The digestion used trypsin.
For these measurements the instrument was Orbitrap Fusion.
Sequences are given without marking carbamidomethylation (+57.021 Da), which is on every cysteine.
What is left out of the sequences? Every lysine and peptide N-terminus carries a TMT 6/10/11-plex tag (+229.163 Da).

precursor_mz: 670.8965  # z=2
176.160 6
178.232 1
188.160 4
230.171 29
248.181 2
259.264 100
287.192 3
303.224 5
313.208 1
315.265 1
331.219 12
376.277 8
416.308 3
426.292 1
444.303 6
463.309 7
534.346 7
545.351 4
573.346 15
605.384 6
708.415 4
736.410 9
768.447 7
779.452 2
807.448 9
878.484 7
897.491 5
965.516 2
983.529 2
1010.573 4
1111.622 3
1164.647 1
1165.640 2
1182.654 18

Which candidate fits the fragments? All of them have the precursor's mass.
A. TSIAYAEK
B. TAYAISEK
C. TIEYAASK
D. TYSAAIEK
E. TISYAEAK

Answer: C

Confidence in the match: 0.99
Assignments: cleaved tag = 230.171, a1 = 303.224, b1 = 331.219, y1 = 376.277, a2 = 416.308, b2-H2O = 426.292, b2 = 444.303, y2 = 463.309, y3 = 534.346, a3 = 545.351, b3 = 573.346, y4 = 605.384, a4 = 708.415, b4 = 736.410, y5 = 768.447, a5 = 779.452, b5 = 807.448, b6 = 878.484, y6 = 897.491, b7 = 965.516, y7 = 1010.573